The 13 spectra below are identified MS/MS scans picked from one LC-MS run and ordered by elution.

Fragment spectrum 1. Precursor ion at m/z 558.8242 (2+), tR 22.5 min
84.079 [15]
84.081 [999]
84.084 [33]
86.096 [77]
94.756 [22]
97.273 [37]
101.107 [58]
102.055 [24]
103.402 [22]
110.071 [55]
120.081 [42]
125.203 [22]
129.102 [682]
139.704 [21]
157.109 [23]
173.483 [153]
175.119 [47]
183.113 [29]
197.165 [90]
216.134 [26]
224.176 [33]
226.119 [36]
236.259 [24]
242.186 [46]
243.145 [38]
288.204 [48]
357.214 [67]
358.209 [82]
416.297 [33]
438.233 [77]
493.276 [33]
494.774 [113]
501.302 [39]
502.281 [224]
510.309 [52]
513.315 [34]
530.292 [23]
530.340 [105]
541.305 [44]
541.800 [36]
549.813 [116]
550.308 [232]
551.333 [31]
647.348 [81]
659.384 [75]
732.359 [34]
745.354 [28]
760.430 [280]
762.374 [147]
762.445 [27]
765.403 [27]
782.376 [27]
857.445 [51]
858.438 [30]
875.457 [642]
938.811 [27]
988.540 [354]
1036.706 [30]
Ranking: {"KLDTENKRL": "99%"}
Modified residues: none
Molecular formula: C47H85N15O16
Calculated mass: 1115.6299 Da
From protein: Nephrocystin-3 (NPHP3, Q7Z494)
Fragment assignments: immonium K-17 = 84.081 | y7 = 875.457 | y8 = 988.540 | y6 = 760.430 | prec-17(2+) = 550.308 | prec-18(2+) = 549.813 | y8(2+) = 494.774 | y4 = 530.340 | y7(2+) = 438.233 | immonium L/I = 86.096 | y5 = 659.384 | b3 = 357.214 | a1 = 101.107 | y7-18 = 857.445 | y2 = 288.204 | b2 = 242.186 | int(NK) = 243.145 | y4-17 = 513.315 | y3 = 416.297 | b8(2+) = 493.276 | b2-18 = 224.176 | y7-17 = 858.438 | immonium E = 102.055

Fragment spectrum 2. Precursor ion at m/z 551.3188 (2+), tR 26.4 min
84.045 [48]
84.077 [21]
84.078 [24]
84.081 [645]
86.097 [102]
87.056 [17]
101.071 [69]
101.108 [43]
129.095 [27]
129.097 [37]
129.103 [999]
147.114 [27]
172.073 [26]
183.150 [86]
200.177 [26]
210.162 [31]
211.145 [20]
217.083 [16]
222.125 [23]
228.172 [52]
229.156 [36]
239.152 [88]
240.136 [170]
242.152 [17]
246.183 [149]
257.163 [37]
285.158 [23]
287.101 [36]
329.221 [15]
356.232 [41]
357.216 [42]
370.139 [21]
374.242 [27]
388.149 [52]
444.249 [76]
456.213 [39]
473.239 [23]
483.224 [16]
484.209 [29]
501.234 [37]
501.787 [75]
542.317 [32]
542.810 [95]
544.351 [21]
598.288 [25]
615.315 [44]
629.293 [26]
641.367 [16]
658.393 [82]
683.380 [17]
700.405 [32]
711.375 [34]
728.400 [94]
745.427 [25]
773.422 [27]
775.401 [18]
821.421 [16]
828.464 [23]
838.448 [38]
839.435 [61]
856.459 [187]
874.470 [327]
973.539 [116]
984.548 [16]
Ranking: {"KVTDNGLQKV": "99%"}
Modified residues: none
Molecular formula: C47H84N14O16
Calculated mass: 1100.6190 Da
From protein: Hexokinase-2 (HK2, P52789)
Fragment assignments: immonium K-17 = 84.081 | y8 = 874.470 | b8 = 856.459 | y2 = 246.183 | y9 = 973.539 | immonium L/I = 86.097 | prec-17(2+) = 542.810 | b7 = 728.400 | y6 = 658.393 | b4 = 444.249 | immonium Q = 101.071 | b8-17 = 839.435 | b2 = 228.172 | int(TDNG) = 388.149 | immonium Q-17 = 84.045 | b6 = 615.315 | a1 = 101.108 | y3-17 = 357.216 | y3-18 = 356.232 | b8-18 = 838.448 | y2-17 = 229.156 | int(DNG) = 287.101 | b7-17 = 711.375 | prec-18(2+) = 542.317 | a7 = 700.405 | b2-18 = 210.162 | y7 = 773.422 | y3 = 374.242 | a2 = 200.177 | b6-17 = 598.288 | a8 = 828.464 | int(NGL) = 285.158 | y5 = 544.351 | b2-17 = 211.145 | immonium N = 87.056 | y6-17 = 641.367 | b9 = 984.548 | b3 = 329.221

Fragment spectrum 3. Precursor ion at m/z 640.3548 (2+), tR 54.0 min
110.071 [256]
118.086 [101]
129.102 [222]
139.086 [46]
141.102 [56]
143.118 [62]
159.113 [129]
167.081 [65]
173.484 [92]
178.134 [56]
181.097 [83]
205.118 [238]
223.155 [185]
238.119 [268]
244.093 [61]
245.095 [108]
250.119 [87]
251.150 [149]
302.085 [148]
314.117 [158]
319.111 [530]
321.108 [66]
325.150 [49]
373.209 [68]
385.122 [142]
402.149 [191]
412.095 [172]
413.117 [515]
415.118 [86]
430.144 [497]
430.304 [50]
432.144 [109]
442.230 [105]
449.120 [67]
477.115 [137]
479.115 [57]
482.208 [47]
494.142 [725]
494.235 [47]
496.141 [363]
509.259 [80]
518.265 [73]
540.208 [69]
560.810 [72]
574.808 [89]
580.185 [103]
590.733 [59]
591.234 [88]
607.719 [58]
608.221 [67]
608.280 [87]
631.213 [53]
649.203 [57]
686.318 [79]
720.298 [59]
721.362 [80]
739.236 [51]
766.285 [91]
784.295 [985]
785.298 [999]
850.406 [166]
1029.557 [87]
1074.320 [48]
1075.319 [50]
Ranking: {"HLNENIEKGLL": "90%"}
Modified residues: none
Molecular formula: C56H94N16O18
Calculated mass: 1278.6932 Da
Fragment assignments: immonium H = 110.071 | a2 = 223.155 | b7 = 850.406 | b2 = 251.150 | b10(2+) = 574.808 | b5 = 608.280 | y9 = 1029.557 | b9-18(2+) = 509.259 | b6 = 721.362 | b9(2+) = 518.265 | y4 = 430.304 | b4 = 494.235

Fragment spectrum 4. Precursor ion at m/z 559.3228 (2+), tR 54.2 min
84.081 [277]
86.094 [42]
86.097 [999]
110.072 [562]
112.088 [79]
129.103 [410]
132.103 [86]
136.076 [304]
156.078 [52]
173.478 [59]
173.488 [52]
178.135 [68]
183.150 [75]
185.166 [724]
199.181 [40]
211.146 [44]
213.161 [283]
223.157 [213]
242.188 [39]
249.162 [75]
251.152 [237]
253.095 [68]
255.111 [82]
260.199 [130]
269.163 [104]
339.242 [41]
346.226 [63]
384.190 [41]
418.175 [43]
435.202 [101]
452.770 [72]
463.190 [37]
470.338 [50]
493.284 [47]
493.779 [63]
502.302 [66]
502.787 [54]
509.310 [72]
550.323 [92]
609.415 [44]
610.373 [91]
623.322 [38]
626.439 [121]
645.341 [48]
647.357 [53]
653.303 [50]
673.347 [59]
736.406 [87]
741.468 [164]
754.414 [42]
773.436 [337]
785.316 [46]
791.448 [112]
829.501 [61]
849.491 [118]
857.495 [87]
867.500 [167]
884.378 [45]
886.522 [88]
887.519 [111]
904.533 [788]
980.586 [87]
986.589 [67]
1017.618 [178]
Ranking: {"HLLEKIDHL": "99%"}
Modified residues: none
Molecular formula: C51H84N14O14
Calculated mass: 1116.6291 Da
From protein: Calcium uniporter regulatory subunit MCUb, mitochondrial (MCUB, Q9NWR8)
Fragment assignments: immonium L/I = 86.097 | immonium H = 110.072 | immonium K-17 = 84.081 | b2 = 251.152 | a2 = 223.157 | y7 = 867.500 | b7 = 849.491 | y2 = 269.163 | prec-18(2+) = 550.323 | y6-18 = 736.406 | y8 = 980.586 | y1 = 132.103 | b3-18 = 346.226 | b8(2+) = 493.779 | b4 = 493.284 | y6 = 754.414 | y3 = 384.190
Probable second peptide in the scan: VLYDRPLKI, 2+, precursor 558.84. Ions: b2 = 213.161 | y2 = 260.199 | y4 = 470.338 | y5 = 626.439 | b5 = 647.357 | y6 = 741.468 | b7 = 857.495 | y7 = 904.533 | y8 = 1017.618

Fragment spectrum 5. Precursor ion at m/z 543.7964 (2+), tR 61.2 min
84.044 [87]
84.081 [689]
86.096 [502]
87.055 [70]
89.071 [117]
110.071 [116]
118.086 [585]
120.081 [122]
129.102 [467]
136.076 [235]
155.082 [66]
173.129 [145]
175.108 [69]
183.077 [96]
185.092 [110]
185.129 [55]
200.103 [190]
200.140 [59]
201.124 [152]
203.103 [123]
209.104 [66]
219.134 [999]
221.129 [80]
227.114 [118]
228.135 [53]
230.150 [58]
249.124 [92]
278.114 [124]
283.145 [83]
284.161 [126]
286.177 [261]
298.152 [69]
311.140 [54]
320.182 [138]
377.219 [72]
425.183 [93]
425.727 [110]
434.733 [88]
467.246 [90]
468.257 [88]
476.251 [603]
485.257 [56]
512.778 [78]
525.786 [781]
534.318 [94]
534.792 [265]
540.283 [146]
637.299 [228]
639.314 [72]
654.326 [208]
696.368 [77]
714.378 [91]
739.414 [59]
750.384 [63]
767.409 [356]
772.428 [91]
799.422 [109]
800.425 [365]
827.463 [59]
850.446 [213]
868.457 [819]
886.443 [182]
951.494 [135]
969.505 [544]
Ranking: {"KTFYNLTTV": "99%"}
Modified residues: none
Molecular formula: C51H79N11O15
Calculated mass: 1085.5757 Da
From protein: WASH complex subunit 4 (WASHC4, Q2M389)
Fragment assignments: y2 = 219.134 | b7 = 868.457 | immonium K-17 = 84.081 | b8-18(2+) = 476.251 | y1 = 118.086 | b8 = 969.505 | immonium L/I = 86.096 | b6 = 767.409 | prec-18(2+) = 534.792 | immonium Y = 136.076 | b5-17 = 637.299 | b7-18 = 850.446 | b5 = 654.326 | y2-18 = 201.124 | b4 = 540.283 | y3 = 320.182 | b8-18 = 951.494 | int(YN) = 278.114 | int(TT) = 203.103 | immonium F = 120.081 | b7-18(2+) = 425.727 | int(TT-18) = 185.092 | int(FYN) = 425.183 | int(TF) = 249.124 | b7(2+) = 434.733 | int(FY-28) = 283.145 | int(TF-28) = 221.129 | b3 = 377.219 | immonium N = 87.055 | int(TT-28) = 175.108 | b6-17 = 750.384 | int(NL-28) = 200.140 | a6 = 739.414 | b2 = 230.150 | b8(2+) = 485.257 | int(FY) = 311.140 | int(NL) = 228.135

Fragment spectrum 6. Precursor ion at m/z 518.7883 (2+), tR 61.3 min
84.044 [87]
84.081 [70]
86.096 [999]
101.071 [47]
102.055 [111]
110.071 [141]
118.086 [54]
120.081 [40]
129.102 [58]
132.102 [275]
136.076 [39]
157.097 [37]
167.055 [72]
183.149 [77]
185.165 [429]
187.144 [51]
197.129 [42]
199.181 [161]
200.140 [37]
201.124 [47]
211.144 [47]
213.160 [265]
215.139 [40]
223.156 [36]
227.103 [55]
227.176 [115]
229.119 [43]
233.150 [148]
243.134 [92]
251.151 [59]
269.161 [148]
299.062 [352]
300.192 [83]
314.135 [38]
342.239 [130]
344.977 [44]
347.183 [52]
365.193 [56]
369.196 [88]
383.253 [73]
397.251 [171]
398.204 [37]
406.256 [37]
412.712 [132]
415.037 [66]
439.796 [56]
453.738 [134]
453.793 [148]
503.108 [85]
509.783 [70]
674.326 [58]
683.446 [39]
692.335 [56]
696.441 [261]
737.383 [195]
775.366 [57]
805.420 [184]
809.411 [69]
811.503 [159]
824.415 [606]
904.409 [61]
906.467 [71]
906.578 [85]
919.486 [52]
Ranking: {"VISPELEHL": "99%"}
Modified residues: none
Molecular formula: C47H77N11O15
Calculated mass: 1035.5601 Da
From protein: E3 ubiquitin-protein ligase RNF213 (RNF213, Q63HN8)
Fragment assignments: immonium L/I = 86.096 | y7 = 824.415 | a2 = 185.165 | y1 = 132.102 | b2 = 213.160 | y6 = 737.383 | y2 = 269.161 | immonium H = 110.071 | y7(2+) = 412.712 | immonium E = 102.055 | int(EL) = 243.134 | y6(2+) = 369.196 | immonium E-18 = 84.044 | b3 = 300.192 | prec-18(2+) = 509.783 | int(PE) = 227.103 | y8-18 = 919.486 | int(IS) = 201.124 | int(EL-28) = 215.139 | int(SPE) = 314.135 | y3 = 398.204
Probable second peptide in the scan: HLNPETITI, 2+, precursor 519.29. Ions: y2 = 233.150 | b2 = 251.151 | b3 = 365.193 | b6 = 692.335 | b7 = 805.420 | b8 = 906.467

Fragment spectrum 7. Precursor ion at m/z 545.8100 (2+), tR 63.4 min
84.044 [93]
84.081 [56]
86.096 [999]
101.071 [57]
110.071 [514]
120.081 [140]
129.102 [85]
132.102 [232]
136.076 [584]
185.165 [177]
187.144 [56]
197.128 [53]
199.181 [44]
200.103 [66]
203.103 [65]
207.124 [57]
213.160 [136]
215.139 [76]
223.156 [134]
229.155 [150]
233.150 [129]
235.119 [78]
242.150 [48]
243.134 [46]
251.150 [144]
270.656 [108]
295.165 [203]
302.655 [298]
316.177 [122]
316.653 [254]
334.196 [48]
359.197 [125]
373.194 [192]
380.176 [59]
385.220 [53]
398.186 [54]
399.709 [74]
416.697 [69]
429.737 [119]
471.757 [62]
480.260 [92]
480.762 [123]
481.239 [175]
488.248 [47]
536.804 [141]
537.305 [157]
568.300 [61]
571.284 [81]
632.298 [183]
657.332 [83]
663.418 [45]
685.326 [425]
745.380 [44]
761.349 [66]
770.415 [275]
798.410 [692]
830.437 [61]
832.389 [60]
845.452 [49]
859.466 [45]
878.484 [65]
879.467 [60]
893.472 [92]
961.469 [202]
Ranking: {"HLM[Oxidation]PHLLTL": "99%"}
Modified residues: oxidation on M3
Molecular formula: C50H83N13O12S
Calculated mass: 1089.6005 Da
From protein: Serine/threonine-protein phosphatase 4 regulatory subunit 1 (PPP4R1, Q8TF05)
Fragment assignments: immonium L/I = 86.096 | immonium H = 110.071 | b5(2+) = 316.653 | y1 = 132.102 | b6(2+) = 373.194 | b5 = 632.298 | prec-18(2+) 13C = 537.305 | b2 = 251.150 | prec-18(2+) = 536.804 | a2 = 223.156 | y2 = 233.150 | b7(2+) = 429.737 | b8(2+) = 480.260 | y2-18 = 215.139 | b5-64 = 568.300 | b3-18 = 380.176 | b3 = 398.186 | b6 = 745.380
Probable second peptide in the scan: RLDGENIYI, 2+, precursor 546.79. Ions: y2 = 295.165 | b3 = 385.220 | b5 = 571.284 | b6 = 685.326 | b7 = 798.410 | b8 = 961.469

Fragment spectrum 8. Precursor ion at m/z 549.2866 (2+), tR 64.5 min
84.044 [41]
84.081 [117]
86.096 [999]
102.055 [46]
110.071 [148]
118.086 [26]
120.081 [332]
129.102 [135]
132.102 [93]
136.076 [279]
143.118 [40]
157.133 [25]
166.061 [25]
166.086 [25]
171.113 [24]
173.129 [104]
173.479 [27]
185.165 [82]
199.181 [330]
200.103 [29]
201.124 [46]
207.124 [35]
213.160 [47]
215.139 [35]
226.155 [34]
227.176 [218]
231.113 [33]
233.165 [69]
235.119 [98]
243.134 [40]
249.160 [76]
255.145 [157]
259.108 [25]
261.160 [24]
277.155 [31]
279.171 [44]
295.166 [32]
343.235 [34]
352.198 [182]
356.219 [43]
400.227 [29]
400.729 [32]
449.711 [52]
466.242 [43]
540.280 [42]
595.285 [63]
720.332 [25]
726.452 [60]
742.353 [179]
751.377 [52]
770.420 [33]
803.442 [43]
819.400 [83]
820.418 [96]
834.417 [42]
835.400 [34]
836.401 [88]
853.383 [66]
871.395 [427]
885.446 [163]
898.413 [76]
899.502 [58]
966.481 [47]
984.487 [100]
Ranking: {"ILEFENPHV": "99%"}
Modified residues: none
Molecular formula: C51H76N12O15
Calculated mass: 1096.5553 Da
From protein: Intraflagellar transport protein 22 homolog (IFT22, Q9H7X7)
Fragment assignments: immonium L/I = 86.096 | y7 = 871.395 | immonium F = 120.081 | a2 = 199.181 | b2 = 227.176 | y3 = 352.198 | y6 = 742.353 | y2 = 255.145 | immonium H = 110.071 | y8 = 984.487 | int(PH) = 235.119 | y7-18 = 853.383 | y5 = 595.285 | immonium E = 102.055 | y4 = 466.242 | b3 = 356.219 | prec-18(2+) = 540.280 | immonium E-18 = 84.044 | int(LE) = 243.134 | int(LE-28) = 215.139 | int(PH-28) = 207.124 | y1 = 118.086

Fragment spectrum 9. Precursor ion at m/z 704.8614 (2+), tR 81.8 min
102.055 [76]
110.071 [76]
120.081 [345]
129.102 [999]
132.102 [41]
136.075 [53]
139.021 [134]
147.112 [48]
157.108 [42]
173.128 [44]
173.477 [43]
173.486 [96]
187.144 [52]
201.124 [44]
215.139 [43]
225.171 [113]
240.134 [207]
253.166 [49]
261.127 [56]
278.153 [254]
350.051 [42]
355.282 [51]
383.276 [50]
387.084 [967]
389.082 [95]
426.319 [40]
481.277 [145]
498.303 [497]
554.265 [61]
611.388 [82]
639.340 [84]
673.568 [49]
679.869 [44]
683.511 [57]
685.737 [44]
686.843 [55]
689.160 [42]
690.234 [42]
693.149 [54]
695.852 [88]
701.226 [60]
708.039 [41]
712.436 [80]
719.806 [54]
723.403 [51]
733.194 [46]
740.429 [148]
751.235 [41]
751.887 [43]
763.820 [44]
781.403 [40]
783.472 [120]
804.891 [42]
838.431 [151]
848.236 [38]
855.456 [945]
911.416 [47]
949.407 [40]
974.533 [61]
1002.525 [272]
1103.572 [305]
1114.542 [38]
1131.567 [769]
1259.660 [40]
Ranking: {"RILDLEDFEKM": "99%"}
Modified residues: none
Molecular formula: C62H101N15O20S
Calculated mass: 1407.7068 Da
From protein: Disheveled-associated activator of morphogenesis 2 (DAAM2, Q86T65)
Fragment assignments: b7 = 855.456 | b9 = 1131.567 | b4 = 498.303 | immonium F = 120.081 | a9 = 1103.572 | b8 = 1002.525 | y2 = 278.153 | b7-17 = 838.431 | b6 = 740.429 | b4-17 = 481.277 | prec-18(2+) = 695.852 | b5 = 611.388 | a6 = 712.436 | immonium E = 102.055 | y4 = 554.265 | a8 = 974.533 | y2-17 = 261.127 | a3 = 355.282 | b6-17 = 723.403 | b3 = 383.276 | b2-17 = 253.166 | y7 = 911.416 | b10 = 1259.660 | b9-17 = 1114.542

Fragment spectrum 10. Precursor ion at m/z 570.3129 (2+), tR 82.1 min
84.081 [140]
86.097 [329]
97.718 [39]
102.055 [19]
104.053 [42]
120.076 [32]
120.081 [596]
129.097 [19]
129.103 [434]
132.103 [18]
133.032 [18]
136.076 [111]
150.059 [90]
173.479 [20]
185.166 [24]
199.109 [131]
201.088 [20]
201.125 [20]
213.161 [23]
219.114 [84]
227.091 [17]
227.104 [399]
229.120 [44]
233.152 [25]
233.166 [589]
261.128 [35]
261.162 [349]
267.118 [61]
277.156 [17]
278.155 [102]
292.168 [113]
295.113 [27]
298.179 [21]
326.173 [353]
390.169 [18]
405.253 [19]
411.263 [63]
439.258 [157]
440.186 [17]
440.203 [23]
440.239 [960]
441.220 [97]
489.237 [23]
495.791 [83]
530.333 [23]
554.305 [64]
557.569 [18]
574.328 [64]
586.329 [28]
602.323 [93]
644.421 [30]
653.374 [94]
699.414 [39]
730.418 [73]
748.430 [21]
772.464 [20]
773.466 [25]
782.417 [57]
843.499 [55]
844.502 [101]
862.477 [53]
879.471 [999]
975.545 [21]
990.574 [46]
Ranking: {"FLPEVIYKM": "99%"}
Modified residues: none
Molecular formula: C56H86N10O13S
Calculated mass: 1138.6097 Da
From protein: Glycerophosphodiester phosphodiesterase 1 (GDE1, Q9NZC3)
Fragment assignments: y7 = 879.471 | y7(2+) = 440.239 | immonium F = 120.081 | a2 = 233.166 | int(PE) = 227.104 | int(PEV) = 326.173 | b2 = 261.162 | immonium L/I = 86.097 | int(LPEV) = 439.258 | immonium K-17 = 84.081 | int(PE-28) = 199.109 | int(YK) = 292.168 | immonium Y = 136.076 | y2 = 278.155 | y3 = 441.220 | y5 = 653.374 | int(PEVIY) = 602.323 | y1 = 150.059 | b8(2+) = 495.791 | int(PEVIYK) = 730.418 | y4 = 554.305 | y6 = 782.417 | b7 = 862.477 | b8 = 990.574 | int(EV) = 229.120 | immonium M = 104.053 | b6 = 699.414 | y2-17 = 261.128 | b5 = 586.329 | int(VI-28) = 185.166 | int(VI) = 213.161 | int(EV-28) = 201.125 | int(IYK) = 405.253 | immonium E = 102.055 | int(IY) = 277.156

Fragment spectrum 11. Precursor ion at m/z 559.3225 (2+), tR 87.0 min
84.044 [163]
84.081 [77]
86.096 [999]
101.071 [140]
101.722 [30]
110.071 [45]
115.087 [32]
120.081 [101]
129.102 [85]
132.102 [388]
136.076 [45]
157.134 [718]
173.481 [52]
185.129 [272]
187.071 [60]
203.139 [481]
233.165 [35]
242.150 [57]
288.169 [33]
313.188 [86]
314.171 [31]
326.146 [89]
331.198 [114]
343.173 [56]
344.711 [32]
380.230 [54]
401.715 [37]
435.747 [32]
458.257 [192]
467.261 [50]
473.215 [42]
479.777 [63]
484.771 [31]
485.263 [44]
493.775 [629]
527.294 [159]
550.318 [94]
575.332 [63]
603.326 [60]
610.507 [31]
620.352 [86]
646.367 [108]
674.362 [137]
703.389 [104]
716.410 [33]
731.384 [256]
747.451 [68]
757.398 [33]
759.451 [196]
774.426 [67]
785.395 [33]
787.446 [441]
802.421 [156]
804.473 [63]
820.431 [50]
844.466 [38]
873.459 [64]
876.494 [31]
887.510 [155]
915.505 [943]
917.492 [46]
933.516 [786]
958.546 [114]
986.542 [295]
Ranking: {"ALGERFLQAL": "99%"}
Modified residues: none
Molecular formula: C51H84N14O14
Calculated mass: 1116.6291 Da
From protein: Mitochondrial dynamics protein MID49 (MIEF2, Q96C03)
Fragment assignments: immonium L/I = 86.096 | b8 = 915.505 | y8 = 933.516 | a2 = 157.134 | b9(2+) = 493.775 | y2 = 203.139 | b7 = 787.446 | y1 = 132.102 | b9 = 986.542 | b2 = 185.129 | a7 = 759.451 | b8(2+) = 458.257 | immonium E-18 = 84.044 | b5 = 527.294 | a8 = 887.510 | immonium Q = 101.071 | b6 = 674.362 | a9 = 958.546 | y3 = 331.198 | a6 = 646.367 | immonium F = 120.081 | prec-18(2+) = 550.318 | y3-18 = 313.188 | y6 = 747.451 | int(GE) = 187.071 | b3 = 242.150 | int(GER) = 343.173 | y8(2+) = 467.261 | b9-17(2+) = 485.263 | y7 = 876.494 | b9-18(2+) = 484.771 | y3-17 = 314.171

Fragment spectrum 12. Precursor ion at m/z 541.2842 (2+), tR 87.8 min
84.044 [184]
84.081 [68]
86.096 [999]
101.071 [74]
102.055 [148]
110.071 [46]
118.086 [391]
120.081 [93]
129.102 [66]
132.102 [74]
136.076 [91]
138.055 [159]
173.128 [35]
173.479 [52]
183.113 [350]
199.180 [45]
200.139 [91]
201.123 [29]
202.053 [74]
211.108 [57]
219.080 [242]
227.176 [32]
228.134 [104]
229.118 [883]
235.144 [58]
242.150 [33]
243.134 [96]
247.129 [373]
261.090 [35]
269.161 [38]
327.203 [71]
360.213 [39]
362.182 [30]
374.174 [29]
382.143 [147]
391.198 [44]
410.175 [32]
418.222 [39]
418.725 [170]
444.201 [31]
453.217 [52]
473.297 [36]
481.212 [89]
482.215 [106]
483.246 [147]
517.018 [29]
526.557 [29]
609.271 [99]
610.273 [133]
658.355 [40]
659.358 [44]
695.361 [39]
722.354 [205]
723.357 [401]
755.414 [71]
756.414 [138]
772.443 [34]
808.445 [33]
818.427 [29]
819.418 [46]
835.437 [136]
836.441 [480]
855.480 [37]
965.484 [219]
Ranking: {"AM[Oxidation]YVQLIEV": "99%"}
Modified residues: oxidation on M2
Molecular formula: C49H80N10O15S
Calculated mass: 1080.5525 Da
From protein: Kelch-like protein 15 (KLHL15, Q96M94)
Fragment assignments: immonium L/I = 86.096 | y2-18 = 229.118 | y1 = 118.086 | y2 = 247.129 | b2 = 219.080 | b6 = 722.354 | immonium E-18 = 84.044 | immonium E = 102.055 | b3 = 382.143 | b7 = 835.437 | int(VQ) = 228.134 | b5 = 609.271 | int(IE) = 243.134 | immonium Y = 136.076 | int(VQ-28) = 200.139 | b4 = 481.212 | immonium Q = 101.071 | a4 = 453.217 | int(LI-28) = 199.180 | int(YVQ) = 391.198 | b6-64 = 658.355 | y3 = 360.213 | y4 = 473.297 | int(QL) = 242.150 | int(M[Oxidation]YV) = 410.175 | int(LI) = 227.176

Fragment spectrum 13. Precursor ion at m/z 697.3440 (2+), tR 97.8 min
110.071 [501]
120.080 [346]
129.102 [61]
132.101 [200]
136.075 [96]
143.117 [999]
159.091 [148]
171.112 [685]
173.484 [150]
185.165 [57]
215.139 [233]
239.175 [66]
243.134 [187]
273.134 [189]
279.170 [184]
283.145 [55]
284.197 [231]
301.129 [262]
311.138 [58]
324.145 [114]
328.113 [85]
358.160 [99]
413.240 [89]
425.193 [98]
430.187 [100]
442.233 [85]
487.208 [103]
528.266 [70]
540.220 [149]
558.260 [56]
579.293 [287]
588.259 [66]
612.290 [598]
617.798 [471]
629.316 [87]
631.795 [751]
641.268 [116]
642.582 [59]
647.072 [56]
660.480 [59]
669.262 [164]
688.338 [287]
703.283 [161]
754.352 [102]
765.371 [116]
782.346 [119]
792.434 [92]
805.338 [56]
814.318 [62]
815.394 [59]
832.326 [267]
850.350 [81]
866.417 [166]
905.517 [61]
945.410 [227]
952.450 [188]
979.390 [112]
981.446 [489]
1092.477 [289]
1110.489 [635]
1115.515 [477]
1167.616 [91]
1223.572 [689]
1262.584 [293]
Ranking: {"AVIEDTWHYFL": "99%"}
Modified residues: none
Molecular formula: C68H92N14O18
Calculated mass: 1392.6714 Da
From protein: Methylsterol monooxygenase 1 (MSMO1, Q15800)
Fragment assignments: a2 = 143.117 | b10(2+) = 631.795 | y9 = 1223.572 | b2 = 171.112 | y8 = 1110.489 | y9(2+) = 612.290 | immonium H = 110.071 | y7 = 981.446 | b9 = 1115.515 | immonium F = 120.080 | b10 = 1262.584 | y8-18 = 1092.477 | y4 = 579.293 | prec-18(2+) = 688.338 | int(HY) = 301.129 | int(IE-28) = 215.139 | b3 = 284.197 | y1 = 132.101 | int(HY-28) = 273.134 | b8 = 952.450 | int(IE) = 243.134 | y2 = 279.170 | y6 = 866.417 | int(DTWH) = 540.220 | immonium W = 159.091 | y5 = 765.371 | int(WH) = 324.145 | int(WHY) = 487.208 | int(IED) = 358.160 | int(TWH) = 425.193 | immonium Y = 136.075 | b4 = 413.240 | b6 = 629.316 | y3 = 442.233 | b5 = 528.266 | int(TWHY) = 588.259 | b7 = 815.394 | int(YF) = 311.138 | b9(2+) = 558.260 | int(YF-28) = 283.145

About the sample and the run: The sample was taken from Homo sapiens. Conditions of this sample: run type: fraction series; strain: SK-N-MC expressing HLA-A*02:01; material: cells; health: Ewing sarcoma; treatment: interferon gamma; dose: 100 IU/mL; time: 24 h; extract: HLA class I peptides (bb7.2 immunoprecipitation); fraction: 1. Digestion protocol: none (no protease). MS instrument: Orbitrap Fusion | fragmentation: HCD.